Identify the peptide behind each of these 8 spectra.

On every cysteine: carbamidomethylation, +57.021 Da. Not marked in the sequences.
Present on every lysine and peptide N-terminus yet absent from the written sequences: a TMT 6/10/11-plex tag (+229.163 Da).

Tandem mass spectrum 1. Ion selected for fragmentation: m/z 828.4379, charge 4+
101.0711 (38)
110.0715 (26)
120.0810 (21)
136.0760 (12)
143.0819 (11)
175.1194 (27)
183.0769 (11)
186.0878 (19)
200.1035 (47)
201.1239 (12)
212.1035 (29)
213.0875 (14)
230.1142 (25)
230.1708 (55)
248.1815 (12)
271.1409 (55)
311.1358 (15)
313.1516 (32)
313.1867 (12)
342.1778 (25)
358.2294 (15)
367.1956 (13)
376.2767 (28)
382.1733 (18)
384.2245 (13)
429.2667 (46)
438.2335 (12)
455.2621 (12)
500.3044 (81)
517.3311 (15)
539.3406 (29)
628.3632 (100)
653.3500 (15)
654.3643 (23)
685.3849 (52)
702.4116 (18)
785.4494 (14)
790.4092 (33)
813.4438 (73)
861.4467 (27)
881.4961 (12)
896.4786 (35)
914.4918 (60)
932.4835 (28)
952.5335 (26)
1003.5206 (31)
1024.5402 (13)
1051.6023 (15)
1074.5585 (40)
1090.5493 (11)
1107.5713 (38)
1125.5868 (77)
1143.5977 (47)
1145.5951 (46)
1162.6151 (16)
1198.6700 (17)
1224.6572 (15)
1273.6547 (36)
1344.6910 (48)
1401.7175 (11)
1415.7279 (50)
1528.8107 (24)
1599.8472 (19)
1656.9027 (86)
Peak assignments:
175.12	y1 +R
653.35	y6
790.41	y7 +H
861.45	y8 +A
932.48	y9 +A
1003.52	y10 +A
1074.56	y11 +A
1145.60	y12 +A
1273.65	y13 +Q
1344.69	y14 +A
1415.73	y15 +A
1528.81	y16 +L
1599.85	y17 +A
358.23	b2 +GA
429.27	b3 +A
500.30	b4 +A
628.36	b5 +Q
685.38	b6 +G
813.44	b7 +Q
914.49	b8 +T
1143.60	b10 +QT
896.48	b8-H2O
1024.54	b9-H2O
1125.59	b10-H2O
1224.66	b11-H2O
785.45	a7
143.08	AA internal
186.09	QG internal
200.10	AQ internal
201.12	TV internal
212.10	QT-H2O internal
230.11	QT internal
271.14	AAQ internal
313.19	QAL internal
342.18	AAAQ internal
384.22	AQAL internal
101.07	immonium Q
110.07	immonium H
230.17	whole tag
Plausible peptides:
- GAAAQGQTQTVAAQAQALAAQAAAAAHAAQAHR 0.99
Mods: only the fixed ones | Formula: C135[13C]4H229N48[15N]O45 | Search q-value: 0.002 | Order not fixed by the main ion series: G1-A2, Q9-T10, V11-Q16, A28-H32

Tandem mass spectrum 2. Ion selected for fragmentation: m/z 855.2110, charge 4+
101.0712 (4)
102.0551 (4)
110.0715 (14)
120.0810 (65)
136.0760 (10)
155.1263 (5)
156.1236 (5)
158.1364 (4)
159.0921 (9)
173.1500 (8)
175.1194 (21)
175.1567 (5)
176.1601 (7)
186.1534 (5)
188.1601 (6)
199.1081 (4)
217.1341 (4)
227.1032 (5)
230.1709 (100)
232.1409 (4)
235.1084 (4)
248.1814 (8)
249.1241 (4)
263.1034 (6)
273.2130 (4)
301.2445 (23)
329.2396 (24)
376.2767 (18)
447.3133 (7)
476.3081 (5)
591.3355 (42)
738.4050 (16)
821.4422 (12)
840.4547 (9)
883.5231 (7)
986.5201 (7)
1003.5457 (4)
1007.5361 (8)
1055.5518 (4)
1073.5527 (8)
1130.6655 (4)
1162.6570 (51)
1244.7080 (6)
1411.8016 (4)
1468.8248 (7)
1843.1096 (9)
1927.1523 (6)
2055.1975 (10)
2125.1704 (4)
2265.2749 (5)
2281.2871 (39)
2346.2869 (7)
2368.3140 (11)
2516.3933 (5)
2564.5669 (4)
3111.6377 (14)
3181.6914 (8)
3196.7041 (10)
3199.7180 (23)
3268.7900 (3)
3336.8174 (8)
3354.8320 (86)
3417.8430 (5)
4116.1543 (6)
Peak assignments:
175.12	y1 +R
1130.67	y7
1244.71	y8 +N
1843.11	y11 +KQL
329.24	b1 +V
476.31	b2 +F
591.34	b3 +D
738.41	b4 +F
986.52	b6 +TF
1073.55	b7 +S
1468.82	y10-NH3
2055.20	y13-CH4SO
2281.29	y15-CH4SO
2368.31	y16-CH4SO
821.44	b5-H2O
1055.55	b7-H2O
301.24	a1
3417.84	p
101.07	immonium Q
102.06	immonium E
120.08	immonium F
159.09	immonium W
230.17	whole tag
Plausible peptides:
- VFDFTFSPEEM[Oxidation]KQLNALNKNWR 0.90
Mods: oxidation on M11 | Formula: C148[13C]12H244N35[15N]3O42S | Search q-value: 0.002 | Order not fixed by the main ion series: T5-F6, P8-M11, K12-L14, A16-W21

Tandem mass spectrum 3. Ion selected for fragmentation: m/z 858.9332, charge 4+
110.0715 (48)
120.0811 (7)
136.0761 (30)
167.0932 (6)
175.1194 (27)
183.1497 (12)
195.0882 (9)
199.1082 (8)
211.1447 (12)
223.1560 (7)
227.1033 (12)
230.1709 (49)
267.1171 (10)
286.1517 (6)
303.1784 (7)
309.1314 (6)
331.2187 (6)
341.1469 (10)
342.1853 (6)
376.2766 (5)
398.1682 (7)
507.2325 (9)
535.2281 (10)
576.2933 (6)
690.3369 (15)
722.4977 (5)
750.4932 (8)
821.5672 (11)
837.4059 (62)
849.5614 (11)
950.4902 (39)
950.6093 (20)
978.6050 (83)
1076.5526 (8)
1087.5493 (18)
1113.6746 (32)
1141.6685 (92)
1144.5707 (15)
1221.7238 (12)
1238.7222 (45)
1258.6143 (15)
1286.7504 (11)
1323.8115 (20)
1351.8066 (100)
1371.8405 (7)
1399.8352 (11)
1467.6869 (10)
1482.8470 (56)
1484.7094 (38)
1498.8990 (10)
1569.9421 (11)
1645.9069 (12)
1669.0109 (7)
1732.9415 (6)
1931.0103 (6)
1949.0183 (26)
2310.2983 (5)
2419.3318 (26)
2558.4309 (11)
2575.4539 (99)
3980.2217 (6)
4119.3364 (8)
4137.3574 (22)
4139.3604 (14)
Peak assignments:
175.12	y1 +R
303.18	y2 +Q
576.29	y4 +CI
690.34	y5 +N
837.41	y6 +F
950.49	y7 +I
1087.55	y8 +H
1144.57	y9 +G
1258.61	y10 +N
1484.71	y12 +PE
750.49	b2 +YK
849.56	b3 +V
978.61	b4 +E
1141.67	b5 +Y
1238.72	b6 +P
1351.81	b7 +I
1482.85	b8 +M
1645.91	b9 +Y
1732.94	b10 +S
1949.02	b12 +TD
286.15	y2-NH3
1467.69	y12-NH3
1931.01	b12-H2O
722.50	a2
821.57	a3
950.61	a4
1113.67	a5
1323.81	a7
167.09	GH-CO internal
183.15	PI-CO internal
195.09	GH internal
199.11	PE-CO internal
211.14	PI internal
227.10	PE internal
309.13	NGH internal
341.15	PEN internal
342.19	PIM internal
398.17	PENG internal
535.23	PENGH internal
110.07	immonium H
120.08	immonium F
136.08	immonium Y
230.17	whole tag
Plausible peptides:
- YKVEYPIMYSTDPENGHIFNCIQR 0.99
Mods: only the fixed ones | Formula: C149[13C]8H236N36[15N]2O44S2 | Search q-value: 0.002 | Order not fixed by the main ion series: Y1-K2, T11-D12, P13-E14, C21-I22

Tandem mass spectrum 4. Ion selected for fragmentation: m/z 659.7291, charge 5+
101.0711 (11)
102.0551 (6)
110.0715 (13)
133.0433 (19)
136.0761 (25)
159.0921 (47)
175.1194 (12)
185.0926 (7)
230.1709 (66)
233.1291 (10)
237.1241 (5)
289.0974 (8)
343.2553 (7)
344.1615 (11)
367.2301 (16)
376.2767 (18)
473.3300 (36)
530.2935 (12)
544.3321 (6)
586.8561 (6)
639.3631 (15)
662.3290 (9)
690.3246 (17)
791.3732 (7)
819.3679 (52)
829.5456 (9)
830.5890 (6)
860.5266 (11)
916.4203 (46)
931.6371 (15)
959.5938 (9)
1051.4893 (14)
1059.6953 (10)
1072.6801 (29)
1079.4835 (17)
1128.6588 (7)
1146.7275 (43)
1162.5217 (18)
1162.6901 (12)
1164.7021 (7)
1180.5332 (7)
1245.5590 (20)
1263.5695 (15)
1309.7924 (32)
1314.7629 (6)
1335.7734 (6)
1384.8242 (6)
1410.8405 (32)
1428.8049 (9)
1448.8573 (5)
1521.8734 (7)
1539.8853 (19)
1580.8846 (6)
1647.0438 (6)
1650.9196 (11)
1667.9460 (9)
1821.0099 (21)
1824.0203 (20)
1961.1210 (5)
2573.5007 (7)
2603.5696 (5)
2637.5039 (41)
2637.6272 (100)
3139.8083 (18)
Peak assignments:
376.28	y1 +K
473.33	y2 +P
830.59	y3 +K
931.64	y4 +T
1059.70	y5 +Q
1146.73	y6 +S
1309.79	y7 +Y
1410.84	y8 +T
1539.89	y9 +E
1667.95	y10 +Q
367.23	b1 +H
530.29	b2 +Y
690.32	b3 +C
819.37	b4 +E
916.42	b5 +P
1079.48	b6 +Y
1180.53	b7 +T
1521.87	y9-H2O
1650.92	y10-NH3
1162.52	b7-H2O
1263.57	b8-H2O
662.33	a3
791.37	a4
1051.49	a6
289.10	CQ internal
101.07	immonium Q
102.06	immonium E
110.07	immonium H
133.04	immonium C(cam)
136.08	immonium Y
159.09	immonium W
230.17	whole tag
Plausible peptides:
- HYCEPYTTWCQETYSQTKPK 0.99
Mods: only the fixed ones | Formula: C139[13C]12H223N32[15N]3O43S2 | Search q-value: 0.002 | Order not fixed by the main ion series: T8-C10

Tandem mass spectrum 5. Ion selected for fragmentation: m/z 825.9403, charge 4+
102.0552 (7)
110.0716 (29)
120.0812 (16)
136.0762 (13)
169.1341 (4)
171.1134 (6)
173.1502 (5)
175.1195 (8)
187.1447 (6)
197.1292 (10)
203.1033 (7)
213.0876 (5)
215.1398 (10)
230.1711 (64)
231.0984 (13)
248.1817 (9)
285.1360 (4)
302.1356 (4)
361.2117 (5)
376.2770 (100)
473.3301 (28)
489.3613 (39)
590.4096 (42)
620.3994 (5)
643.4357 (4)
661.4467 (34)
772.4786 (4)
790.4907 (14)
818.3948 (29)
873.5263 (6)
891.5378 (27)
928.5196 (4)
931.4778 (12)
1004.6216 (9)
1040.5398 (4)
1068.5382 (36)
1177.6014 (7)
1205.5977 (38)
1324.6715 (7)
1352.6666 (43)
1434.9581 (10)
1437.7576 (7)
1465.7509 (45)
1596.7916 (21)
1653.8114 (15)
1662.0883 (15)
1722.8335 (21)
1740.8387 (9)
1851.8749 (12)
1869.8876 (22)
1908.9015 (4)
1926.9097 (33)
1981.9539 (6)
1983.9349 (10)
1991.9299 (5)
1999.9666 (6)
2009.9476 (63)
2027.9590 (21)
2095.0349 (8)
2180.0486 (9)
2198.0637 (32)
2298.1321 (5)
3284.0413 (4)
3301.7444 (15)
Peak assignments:
376.28	y1 +K
489.36	y2 +I
590.41	y3 +T
661.45	y4 +A
790.49	y5 +E
891.54	y6 +T
1004.62	y7 +I
361.21	b1 +M
818.39	b6
931.48	b7 +I
1068.54	b8 +H
1205.60	b9 +H
1352.67	b10 +F
1465.75	b11 +I
1596.79	b12 +M
1653.81	b13 +G
1740.84	b14 +S
1869.89	b15 +E
1926.91	b16 +G
2027.96	b17 +T
2198.06	b19 +LG
643.44	y4-H2O
772.48	y5-H2O
873.53	y6-H2O
1722.83	b14-H2O
1851.87	b15-H2O
1908.90	b16-H2O
2009.95	b17-H2O
2180.05	b19-H2O
1040.54	a8
1177.60	a9
1324.67	a10
1437.76	a11
1999.97	a17
171.11	LG internal
187.14	TL-CO internal
197.13	TL-H2O internal
203.10	TE-CO internal
213.09	PD internal
215.14	TL internal
231.10	TE internal
285.14	HF internal
302.14	TEA internal
102.06	immonium E
110.07	immonium H
120.08	immonium F
230.17	whole tag
Plausible peptides:
- MSTGPDIHHFIMGSEGTLGVITEATIK 0.99
Mods: only the fixed ones | Formula: C140[13C]8H240N34[15N]2O44S2 | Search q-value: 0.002 | Order not fixed by the main ion series: S2-D6, L18-G19

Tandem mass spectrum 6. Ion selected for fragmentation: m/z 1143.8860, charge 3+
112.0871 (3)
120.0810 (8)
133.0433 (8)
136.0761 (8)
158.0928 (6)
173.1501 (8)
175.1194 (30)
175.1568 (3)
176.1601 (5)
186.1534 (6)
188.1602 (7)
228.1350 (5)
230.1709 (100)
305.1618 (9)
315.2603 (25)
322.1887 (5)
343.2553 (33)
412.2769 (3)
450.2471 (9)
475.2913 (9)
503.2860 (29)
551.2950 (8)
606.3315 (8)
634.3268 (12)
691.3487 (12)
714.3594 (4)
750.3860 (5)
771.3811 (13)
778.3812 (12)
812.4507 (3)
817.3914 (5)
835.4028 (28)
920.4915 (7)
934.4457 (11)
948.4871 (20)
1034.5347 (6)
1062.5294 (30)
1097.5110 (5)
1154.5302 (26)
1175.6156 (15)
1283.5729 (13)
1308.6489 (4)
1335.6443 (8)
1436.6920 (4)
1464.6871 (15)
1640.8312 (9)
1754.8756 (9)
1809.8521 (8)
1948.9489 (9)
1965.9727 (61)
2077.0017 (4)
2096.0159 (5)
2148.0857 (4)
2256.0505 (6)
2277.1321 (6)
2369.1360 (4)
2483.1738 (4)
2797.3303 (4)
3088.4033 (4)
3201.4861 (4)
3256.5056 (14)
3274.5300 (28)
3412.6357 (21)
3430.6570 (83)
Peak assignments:
175.12	y1 +R
322.19	y2 +F
450.25	y4 +GA
551.30	y5 +T
714.36	y6 +Y
771.38	y7 +G
934.45	y8 +Y
1097.51	y9 +Y
1154.53	y10 +G
1283.57	y11 +E
1640.83	y12 +K
1754.88	y13 +N
1965.97	y15 +PN
343.26	b1 +L
503.29	b2 +C
634.33	b3 +M
691.35	b4 +G
778.38	b5 +S
835.40	b6 +G
948.49	b7 +L
1062.53	b8 +N
1175.62	b9 +L
1335.64	b10 +C
1464.69	b11 +E
158.09	y1-NH3
305.16	y2-NH3
1948.95	y15-NH3
2077.00	y16-H2O
817.39	b6-H2O
315.26	a1
475.29	a2
606.33	a3
750.39	a5
920.49	a7
1034.53	a8
1436.69	a11
228.14	LN internal
812.45	PNNKE internal
112.09	immonium R-NH3
120.08	immonium F
133.04	immonium C(cam)
136.08	immonium Y
230.17	whole tag
Plausible peptides:
- LCMGSGLNLCEPNNKEGYYGYTGAFR 0.99
Mods: only the fixed ones | Formula: C144[13C]8H231N37[15N]2O45S3 | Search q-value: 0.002 | Order not fixed by the main ion series: P12-N13, G23-A24

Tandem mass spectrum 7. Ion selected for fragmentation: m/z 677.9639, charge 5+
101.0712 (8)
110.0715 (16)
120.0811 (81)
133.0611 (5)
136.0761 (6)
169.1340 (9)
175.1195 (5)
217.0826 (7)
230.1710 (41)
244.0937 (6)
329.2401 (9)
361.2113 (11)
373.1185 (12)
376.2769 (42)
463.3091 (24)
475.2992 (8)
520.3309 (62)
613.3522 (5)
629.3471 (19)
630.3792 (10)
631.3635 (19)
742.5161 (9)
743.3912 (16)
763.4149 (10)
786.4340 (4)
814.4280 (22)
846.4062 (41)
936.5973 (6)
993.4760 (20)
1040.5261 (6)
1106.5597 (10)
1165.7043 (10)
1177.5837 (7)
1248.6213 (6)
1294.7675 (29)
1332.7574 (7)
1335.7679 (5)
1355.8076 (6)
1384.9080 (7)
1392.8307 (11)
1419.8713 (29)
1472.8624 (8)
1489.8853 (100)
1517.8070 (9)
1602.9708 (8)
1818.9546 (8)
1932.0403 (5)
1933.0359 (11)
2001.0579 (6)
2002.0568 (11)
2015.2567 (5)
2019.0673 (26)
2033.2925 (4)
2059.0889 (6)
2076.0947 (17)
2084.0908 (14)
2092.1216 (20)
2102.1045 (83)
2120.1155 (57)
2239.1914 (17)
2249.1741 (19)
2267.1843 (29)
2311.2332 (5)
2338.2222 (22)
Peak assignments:
376.28	y1 +K
463.31	y2 +S
520.33	y3 +G
763.41	y5 +DQ
329.24	b1 +V
629.35	b4 +AND
743.39	b5 +N
814.43	b6 +A
1040.53	b8 +PE
1177.58	b9 +H
1248.62	b10 +A
1517.81	b12 +LR
1818.95	b15 +PGF
1932.04	b16 +L
2019.07	b17 +S
2120.12	b18 +T
2267.18	b19 +F
2338.22	b20 +A
630.38	y4-H2O
631.36	y4-NH3
2001.06	b17-H2O
2002.06	b17-NH3
2102.10	b18-H2O
2249.17	b19-H2O
786.43	a6
2092.12	a18
2239.19	a19
217.08	TD internal
244.09	DQ internal
101.07	immonium Q
110.07	immonium H
120.08	immonium F
230.17	whole tag
1933.04	b16 isotope
Plausible peptides:
- VANDNAPEHALRPGFLSTFALATDQGSK 0.99
Mods: only the fixed ones | Formula: C144[13C]8H239N39[15N]2O46 | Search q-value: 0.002 | Order not fixed by the main ion series: A2-D4, P7-E8, L11-R12, P13-F15, L21-T23, D24-Q25

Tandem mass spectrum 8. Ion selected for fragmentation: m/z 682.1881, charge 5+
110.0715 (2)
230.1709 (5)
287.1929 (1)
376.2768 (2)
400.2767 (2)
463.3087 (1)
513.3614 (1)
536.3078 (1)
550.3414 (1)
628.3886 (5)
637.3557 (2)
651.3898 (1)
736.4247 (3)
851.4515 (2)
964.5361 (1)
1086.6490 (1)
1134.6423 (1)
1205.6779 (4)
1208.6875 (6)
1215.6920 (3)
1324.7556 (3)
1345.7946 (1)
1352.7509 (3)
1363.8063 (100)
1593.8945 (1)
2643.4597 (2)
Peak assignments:
376.28	y1 +K
463.31	y2 +S
550.34	y3 +S
651.39	y4 +T
1086.65	b5
1215.69	b6 +E
1352.75	b7 +H
1593.89	b10 +LAG
2643.46	b17
1324.76	a7
110.07	immonium H
230.17	whole tag
Plausible peptides:
- FKTHNEHLAGVLKDYSDITSSK 0.90
Mods: only the fixed ones | Formula: C142[13C]16H252N34[15N]4O44 | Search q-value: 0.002 | Order not fixed by the main ion series: F1-N5, L8-G10, V11-D17

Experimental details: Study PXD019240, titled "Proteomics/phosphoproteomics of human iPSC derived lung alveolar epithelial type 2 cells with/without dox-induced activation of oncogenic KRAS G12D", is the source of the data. Species of origin: Homo sapiens. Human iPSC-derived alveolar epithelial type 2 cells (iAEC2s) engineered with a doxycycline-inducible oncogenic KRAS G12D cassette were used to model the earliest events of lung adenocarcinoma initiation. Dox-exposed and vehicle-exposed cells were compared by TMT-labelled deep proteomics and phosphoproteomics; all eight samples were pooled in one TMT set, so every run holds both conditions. Protease for the digest: trypsin. These spectra were measured on Q Exactive HF-X. Fragments with a clear isotope pattern were recalculated as singly charged ions.